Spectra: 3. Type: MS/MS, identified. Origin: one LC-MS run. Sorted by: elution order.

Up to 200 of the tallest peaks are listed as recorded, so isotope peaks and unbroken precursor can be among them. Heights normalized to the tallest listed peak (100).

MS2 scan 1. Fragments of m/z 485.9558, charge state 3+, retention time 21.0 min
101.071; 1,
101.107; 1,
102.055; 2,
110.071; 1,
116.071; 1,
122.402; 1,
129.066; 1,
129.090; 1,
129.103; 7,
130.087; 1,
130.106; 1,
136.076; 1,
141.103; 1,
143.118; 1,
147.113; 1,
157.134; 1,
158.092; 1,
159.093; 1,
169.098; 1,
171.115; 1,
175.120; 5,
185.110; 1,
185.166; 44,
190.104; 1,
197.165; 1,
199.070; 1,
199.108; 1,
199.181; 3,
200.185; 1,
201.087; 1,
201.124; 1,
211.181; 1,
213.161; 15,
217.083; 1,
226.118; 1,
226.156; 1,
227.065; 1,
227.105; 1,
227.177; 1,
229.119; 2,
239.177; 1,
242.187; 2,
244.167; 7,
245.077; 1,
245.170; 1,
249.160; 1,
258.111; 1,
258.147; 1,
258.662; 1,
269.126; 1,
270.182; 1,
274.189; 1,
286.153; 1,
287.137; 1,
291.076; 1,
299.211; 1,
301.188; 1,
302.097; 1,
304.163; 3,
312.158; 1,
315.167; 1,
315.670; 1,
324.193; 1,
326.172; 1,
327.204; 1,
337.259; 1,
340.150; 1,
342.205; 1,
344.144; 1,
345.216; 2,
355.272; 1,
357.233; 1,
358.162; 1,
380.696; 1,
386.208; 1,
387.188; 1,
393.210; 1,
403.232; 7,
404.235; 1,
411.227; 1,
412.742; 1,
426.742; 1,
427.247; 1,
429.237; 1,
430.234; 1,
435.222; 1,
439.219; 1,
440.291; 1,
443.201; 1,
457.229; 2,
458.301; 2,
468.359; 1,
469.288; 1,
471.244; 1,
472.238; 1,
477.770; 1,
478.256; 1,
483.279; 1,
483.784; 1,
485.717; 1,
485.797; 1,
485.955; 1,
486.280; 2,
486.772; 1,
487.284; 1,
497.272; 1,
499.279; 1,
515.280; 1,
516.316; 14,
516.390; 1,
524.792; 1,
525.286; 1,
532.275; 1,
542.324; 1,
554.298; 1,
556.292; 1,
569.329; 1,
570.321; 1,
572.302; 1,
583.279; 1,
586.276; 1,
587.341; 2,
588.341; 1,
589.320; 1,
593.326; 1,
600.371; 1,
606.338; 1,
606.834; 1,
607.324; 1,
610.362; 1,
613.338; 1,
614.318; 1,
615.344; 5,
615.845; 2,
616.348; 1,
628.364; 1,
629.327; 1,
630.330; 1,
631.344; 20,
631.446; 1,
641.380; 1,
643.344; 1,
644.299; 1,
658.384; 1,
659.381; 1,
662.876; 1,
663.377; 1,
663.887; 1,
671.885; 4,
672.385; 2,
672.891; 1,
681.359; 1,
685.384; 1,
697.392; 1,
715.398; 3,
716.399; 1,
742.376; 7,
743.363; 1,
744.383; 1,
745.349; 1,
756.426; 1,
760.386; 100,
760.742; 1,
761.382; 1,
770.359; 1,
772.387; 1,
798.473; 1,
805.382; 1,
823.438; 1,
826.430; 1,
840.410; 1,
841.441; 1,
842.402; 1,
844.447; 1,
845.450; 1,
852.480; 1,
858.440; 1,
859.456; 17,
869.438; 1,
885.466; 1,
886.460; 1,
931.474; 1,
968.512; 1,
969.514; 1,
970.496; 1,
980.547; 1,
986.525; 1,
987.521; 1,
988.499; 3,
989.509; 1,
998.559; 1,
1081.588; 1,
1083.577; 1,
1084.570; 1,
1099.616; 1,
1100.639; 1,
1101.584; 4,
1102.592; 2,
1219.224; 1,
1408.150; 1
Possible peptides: {"ILKLGSEGAEITPK": "90%"}
Elemental formula: C65H114N16O21
Backbone bonds with an ion: 13 of 13
Source protein: Large ribosomal subunit protein uL3 (rpl3, Q6LX10)
Position in protein: 264-277
Precursor neutral mass: 1454.846 Da
Peak identities: 101.11 is Imm-K, 102.06 is Imm-E, 129.10 is y_1-H2O, 130.09 is y_1-NH3, 130.11 is y_1-H2O isotope, 147.11 is y_1, 199.18 is a_2, 200.19 is a_2 isotope, 226.16 is y_2-H2O, 227.18 is b_2, 244.17 is y_2, 245.17 is y_2 isotope, 327.20 is y_3-H2O, 337.26 is b_3-H2O, 345.22 is y_3, 355.27 is b_3, 440.29 is y_4-H2O, 458.30 is y_4, 468.36 is b_4, 485.96 is p+++, 569.33 is y_5-H2O, 570.32 is y_5-NH3, 587.34 is y_5, 588.34 is y_5 isotope, 606.34 is y_12-H2O++, 606.83 is y_12-H2O++ isotope, 615.34 is y_12++, 615.85 is y_12++ isotope, 616.35 is y_12++ 2nd isotope, 658.38 is y_6, 662.88 is y_13-H2O++, 663.38 is y_13-H2O++ isotope, 671.89 is y_13++, 672.39 is y_13++ isotope, 672.89 is y_13++ 2nd isotope, 697.39 is y_7-H2O, 715.40 is y_7, 716.40 is y_7 isotope, 798.47 is b_8, 826.43 is y_8-H2O, 844.45 is y_8, 845.45 is y_8 isotope, 852.48 is b_9-NH3, 931.47 is y_9, 970.50 is y_10-H2O, 980.55 is b_10-H2O, 988.50 is y_10, 989.51 is y_10 isotope, 998.56 is b_10, 1083.58 is y_11-H2O, 1101.58 is y_11, 1102.59 is y_11 isotope

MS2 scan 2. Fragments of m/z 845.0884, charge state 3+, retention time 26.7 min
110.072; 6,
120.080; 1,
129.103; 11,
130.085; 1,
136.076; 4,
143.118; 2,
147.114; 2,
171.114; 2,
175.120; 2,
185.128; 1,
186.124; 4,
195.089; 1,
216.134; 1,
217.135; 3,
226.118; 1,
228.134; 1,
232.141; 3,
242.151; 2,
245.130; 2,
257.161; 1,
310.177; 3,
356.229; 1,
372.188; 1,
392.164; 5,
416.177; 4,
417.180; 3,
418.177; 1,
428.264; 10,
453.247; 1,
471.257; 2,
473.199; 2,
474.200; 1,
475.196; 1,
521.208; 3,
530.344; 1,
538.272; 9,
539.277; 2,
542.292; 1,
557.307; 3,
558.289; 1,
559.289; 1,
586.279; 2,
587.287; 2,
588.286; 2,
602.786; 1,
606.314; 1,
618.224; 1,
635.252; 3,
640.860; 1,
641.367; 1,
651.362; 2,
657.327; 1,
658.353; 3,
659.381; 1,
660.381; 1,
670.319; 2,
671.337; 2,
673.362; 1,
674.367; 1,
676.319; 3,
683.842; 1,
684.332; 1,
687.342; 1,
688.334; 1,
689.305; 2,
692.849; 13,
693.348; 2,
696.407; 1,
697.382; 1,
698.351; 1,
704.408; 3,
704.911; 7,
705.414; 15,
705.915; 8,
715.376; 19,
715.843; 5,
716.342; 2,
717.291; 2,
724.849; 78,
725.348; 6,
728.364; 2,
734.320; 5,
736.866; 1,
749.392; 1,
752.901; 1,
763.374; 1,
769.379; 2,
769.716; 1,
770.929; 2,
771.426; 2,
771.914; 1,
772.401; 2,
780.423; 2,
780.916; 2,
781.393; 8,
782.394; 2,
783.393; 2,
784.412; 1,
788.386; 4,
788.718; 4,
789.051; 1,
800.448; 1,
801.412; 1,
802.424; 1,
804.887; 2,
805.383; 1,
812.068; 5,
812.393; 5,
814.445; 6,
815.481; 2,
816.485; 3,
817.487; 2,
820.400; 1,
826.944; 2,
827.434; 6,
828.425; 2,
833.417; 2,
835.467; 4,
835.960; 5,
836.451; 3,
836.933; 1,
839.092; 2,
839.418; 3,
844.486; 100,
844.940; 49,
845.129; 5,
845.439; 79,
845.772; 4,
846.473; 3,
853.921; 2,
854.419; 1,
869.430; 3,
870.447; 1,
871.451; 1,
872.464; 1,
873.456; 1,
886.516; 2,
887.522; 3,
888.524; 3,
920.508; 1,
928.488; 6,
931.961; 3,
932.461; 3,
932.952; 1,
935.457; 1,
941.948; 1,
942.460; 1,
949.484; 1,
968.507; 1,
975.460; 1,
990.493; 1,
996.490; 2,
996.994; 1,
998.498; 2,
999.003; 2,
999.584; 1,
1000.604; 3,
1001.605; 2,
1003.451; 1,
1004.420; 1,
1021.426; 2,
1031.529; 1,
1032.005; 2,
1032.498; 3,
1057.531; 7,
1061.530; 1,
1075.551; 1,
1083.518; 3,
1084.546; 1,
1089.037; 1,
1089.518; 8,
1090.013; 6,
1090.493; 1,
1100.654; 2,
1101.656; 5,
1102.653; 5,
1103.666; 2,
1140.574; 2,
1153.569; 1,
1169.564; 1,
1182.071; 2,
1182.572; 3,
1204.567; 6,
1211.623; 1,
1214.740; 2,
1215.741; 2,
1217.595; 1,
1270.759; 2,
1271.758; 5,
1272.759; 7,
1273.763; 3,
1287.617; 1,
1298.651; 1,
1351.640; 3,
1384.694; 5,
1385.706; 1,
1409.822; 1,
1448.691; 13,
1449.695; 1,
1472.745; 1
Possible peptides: {"VAGKDAEGVYASSSKDVSMLPMYK": "99%"}
Elemental formula: C110H177N27O37S2
Backbone bonds with an ion: 20 of 23
Source protein: High-affinity branched chain amino acid ABC transporter, periplasmic branched chain amino acid-binding protein (DVU_0547, Q72EN0)
Position in protein: 263-286
Precursor neutral mass: 2532.243 Da
Peak identities: 129.10 is y_1-H2O, 130.09 is y_1-NH3, 136.08 is Imm-Y, 143.12 is a_2, 147.11 is y_1, 171.11 is b_2, 228.13 is b_3, 310.18 is y_2, 356.23 is b_4, 453.25 is b_5-H2O, 471.26 is b_5, 538.27 is y_4, 539.28 is y_4 isotope, 542.29 is b_6, 606.31 is y_10++, 651.36 is y_5, 671.34 is b_7, 684.33 is y_12-H2O++, 728.36 is b_8, 736.87 is y_13++, 763.37 is y_14-H2O++, 769.38 is y_21+++, 769.72 is y_21+++ isotope, 783.39 is b_16++, 788.39 is y_22+++, 788.72 is y_22+++ isotope, 789.05 is y_22+++ 2nd isotope, 812.07 is y_23+++, 827.43 is b_9, 839.09 is p-H2O+++, 853.92 is y_15++, 854.42 is y_15++ isotope, 869.43 is y_7, 931.96 is y_17++, 932.46 is y_17++ isotope, 941.95 is b_19++, 968.51 is y_8, 990.49 is b_10, 996.49 is y_18++, 996.99 is y_18++ isotope, 998.50 is b_20++, 999.00 is b_20++ isotope, 1032.01 is y_19++, 1032.50 is y_19++ isotope, 1061.53 is b_11, 1083.52 is y_9, 1089.52 is y_20++, 1090.01 is y_20++ isotope, 1153.57 is y_21++, 1182.07 is y_22++, 1182.57 is y_22++ isotope, 1211.62 is y_10, 1217.60 is y_23++, 1298.65 is y_11, 1472.75 is y_13
Likely also present: GAIPFM[Oxidation]ENVGTEPVGR, charge 2, m/z 845.42; its peaks: 175.12 is y_1, 232.14 is y_2, 242.15 is b_3, 428.26 is y_4, 557.31 is y_5, 658.35 is y_6, 715.38 is y_7, 814.45 is y_8, 928.49 is y_9, 975.46 is b_9, 1057.53 is y_10, 1204.57 is y_11, 1351.64 is y_12, 1448.69 is y_13

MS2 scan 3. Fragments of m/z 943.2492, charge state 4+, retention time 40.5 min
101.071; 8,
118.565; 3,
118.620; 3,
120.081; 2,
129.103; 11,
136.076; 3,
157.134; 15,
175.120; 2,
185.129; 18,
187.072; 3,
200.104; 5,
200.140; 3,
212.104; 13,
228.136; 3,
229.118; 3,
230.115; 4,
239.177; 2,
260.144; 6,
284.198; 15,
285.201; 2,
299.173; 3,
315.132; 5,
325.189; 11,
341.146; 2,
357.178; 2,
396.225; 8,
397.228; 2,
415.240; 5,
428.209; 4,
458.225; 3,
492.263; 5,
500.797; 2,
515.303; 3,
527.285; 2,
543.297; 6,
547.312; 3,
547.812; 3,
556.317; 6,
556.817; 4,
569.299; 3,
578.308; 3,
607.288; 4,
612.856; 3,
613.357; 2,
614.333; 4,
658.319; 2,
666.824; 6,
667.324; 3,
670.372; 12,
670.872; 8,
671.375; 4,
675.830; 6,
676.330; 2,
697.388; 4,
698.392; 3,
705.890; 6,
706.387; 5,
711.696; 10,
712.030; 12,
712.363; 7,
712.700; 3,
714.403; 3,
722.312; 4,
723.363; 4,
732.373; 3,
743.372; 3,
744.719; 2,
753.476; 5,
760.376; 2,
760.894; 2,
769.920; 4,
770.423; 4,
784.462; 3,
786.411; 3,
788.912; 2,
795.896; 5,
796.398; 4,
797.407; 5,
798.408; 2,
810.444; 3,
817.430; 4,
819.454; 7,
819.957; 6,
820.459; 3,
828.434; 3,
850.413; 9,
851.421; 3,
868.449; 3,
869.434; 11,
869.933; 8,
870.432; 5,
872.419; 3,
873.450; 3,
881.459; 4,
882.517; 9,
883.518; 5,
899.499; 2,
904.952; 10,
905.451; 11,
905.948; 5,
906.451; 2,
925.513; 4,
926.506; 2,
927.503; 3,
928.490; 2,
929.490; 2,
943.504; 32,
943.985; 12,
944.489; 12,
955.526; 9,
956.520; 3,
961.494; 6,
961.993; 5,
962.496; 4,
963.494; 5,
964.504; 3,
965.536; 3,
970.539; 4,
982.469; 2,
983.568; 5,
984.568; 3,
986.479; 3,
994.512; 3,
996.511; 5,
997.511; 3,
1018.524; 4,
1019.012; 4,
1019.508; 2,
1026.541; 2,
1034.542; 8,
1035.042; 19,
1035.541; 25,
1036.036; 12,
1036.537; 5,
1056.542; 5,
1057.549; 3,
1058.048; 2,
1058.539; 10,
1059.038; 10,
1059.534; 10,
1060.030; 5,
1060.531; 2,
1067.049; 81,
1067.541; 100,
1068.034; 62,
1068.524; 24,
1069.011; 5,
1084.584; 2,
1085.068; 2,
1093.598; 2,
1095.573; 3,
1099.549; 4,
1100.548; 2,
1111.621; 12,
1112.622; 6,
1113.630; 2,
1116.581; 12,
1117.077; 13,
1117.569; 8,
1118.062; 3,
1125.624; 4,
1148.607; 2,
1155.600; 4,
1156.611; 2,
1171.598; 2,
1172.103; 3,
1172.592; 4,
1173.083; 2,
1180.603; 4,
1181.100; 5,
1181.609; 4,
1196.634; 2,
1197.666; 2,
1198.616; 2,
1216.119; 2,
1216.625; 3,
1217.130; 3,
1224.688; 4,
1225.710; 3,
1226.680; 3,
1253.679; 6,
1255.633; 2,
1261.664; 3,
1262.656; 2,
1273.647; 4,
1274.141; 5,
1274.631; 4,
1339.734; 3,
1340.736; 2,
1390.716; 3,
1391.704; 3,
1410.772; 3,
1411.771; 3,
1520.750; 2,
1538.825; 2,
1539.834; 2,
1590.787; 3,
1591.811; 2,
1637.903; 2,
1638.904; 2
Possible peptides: {"ALVMKPIETQLDAQVPNLAFAEENIAIKDDLM[Oxidation]GR": "99%"}
Elemental formula: C165H273N43O53S2
Backbone bonds with an ion: 27 of 33
Source protein: Pyruvate:ferredoxin oxidoreductase (poR, Q726T1)
Position in protein: 760-793
Precursor neutral mass: 3768.968 Da
Peak identities: 101.07 is Imm-Q, 120.08 is Imm-F, 157.13 is a_2, 175.12 is y_1, 185.13 is b_2, 187.07 is int(DA), 200.10 is int(AQ), 200.14 is int(QV-CO), 212.10 is int(PN), 228.14 is int(QV), 229.12 is int(LD), 230.12 is int(TQ), 260.14 is int(MK), 284.20 is b_3, 285.20 is b_3 isotope, 299.17 is int(AQV), 315.13 is int(DAQ), 325.19 is int(QVP), 357.18 is int(QLD), 396.23 is int(AQVP), 397.23 is int(AQVP) isotope, 415.24 is b_4, 458.23 is int(TQLD), 492.26 is y_4, 543.30 is int(PNLAF), 547.31 is b_10-H2O++, 547.81 is b_10-H2O++ isotope, 556.32 is b_10++, 556.82 is b_10++ isotope, 569.30 is int(PIETQ), 607.29 is y_5, 612.86 is b_11++, 613.36 is b_11++ isotope, 614.33 is int(PNLAFA), 658.32 is y_6-CH4SO, 670.37 is b_12++, 670.87 is b_12++ isotope, 671.38 is b_12++ 2nd isotope, 705.89 is b_13++, 706.39 is b_13++ isotope, 711.70 is y_19+++, 712.03 is y_19+++ isotope, 712.36 is y_19+++ 2nd isotope, 712.70 is y_19+++ 3rd isotope, 722.31 is y_6, 744.72 is y_20+++, 753.48 is b_7, 760.38 is y_13++, 769.92 is b_14++, 770.42 is b_14++ isotope, 786.41 is y_7-CH4SO, 795.90 is y_14++, 796.40 is y_14++ isotope, 810.44 is b_15-H2O++, 819.45 is b_15++, 819.96 is b_15++ isotope, 820.46 is b_15++ 2nd isotope, 850.41 is y_7, 851.42 is y_7 isotope, 869.43 is y_15++, 869.93 is y_15++ isotope, 870.43 is y_15++ 2nd isotope, 882.52 is b_8, 883.52 is b_8 isotope, 899.50 is y_8-CH4SO, 904.95 is y_16++, 905.45 is y_16++ isotope, 905.95 is y_16++ 2nd isotope, 906.45 is y_16++ 3rd isotope, 929.49 is y_17-CH4SO++, 961.49 is y_17++, 961.99 is y_17++ isotope, 962.50 is y_17++ 2nd isotope, 963.49 is y_8, 964.50 is y_8 isotope, 970.54 is y_9-CH4SO, 983.57 is b_9, 984.57 is b_9 isotope, 1018.52 is y_18++, 1034.54 is y_9, 1035.04 is y_19-CH4SO++, 1035.54 is y_19-CH4SO++ isotope, 1036.04 is y_19-CH4SO++ 2nd isotope, 1036.54 is y_19-CH4SO++ 3rd isotope, 1058.54 is y_19-NH3++, 1059.04 is y_19-NH3++ isotope, 1059.53 is y_19-NH3++ 2nd isotope, 1060.03 is y_19-NH3++ 3rd isotope, 1067.05 is y_19++, 1067.54 is y_19++ isotope, 1068.03 is y_19++ 2nd isotope, 1084.58 is y_20-CH4SO++, 1111.62 is b_10, 1112.62 is b_10 isotope, 1113.63 is b_10 2nd isotope, 1116.58 is y_20++, 1117.08 is y_20++ isotope, 1117.57 is y_20++ 2nd isotope, 1118.06 is y_20++ 3rd isotope, 1148.61 is y_21-CH4SO++, 1171.60 is y_21-H2O++, 1172.10 is y_21-H2O++ isotope, 1180.60 is y_21++, 1181.10 is y_21++ isotope, 1181.61 is y_21++ 2nd isotope, 1197.67 is y_11-CH4SO, 1216.12 is y_22++, 1216.63 is y_22++ isotope, 1217.13 is y_22++ 2nd isotope, 1261.66 is y_11, 1273.65 is y_23++, 1274.14 is y_23++ isotope, 1339.73 is b_12, 1340.74 is b_12 isotope, 1390.72 is y_12, 1410.77 is b_13, 1411.77 is b_13 isotope, 1538.83 is b_14, 1539.83 is b_14 isotope, 1590.79 is y_14, 1637.90 is b_15, 1638.90 is b_15 isotope

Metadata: The study's record names Nitratidesulfovibrio vulgaris str. Hildenborough and Methanococcus maripaludis S2. Experimental condition: material: whole cells; medium: CCMA medium, anaerobic, 37 °C; time: stationary phase. The proteins were cleaved with trypsin. Peptides were fragmented with HCD and the spectra were recorded on Orbitrap Exploris 480.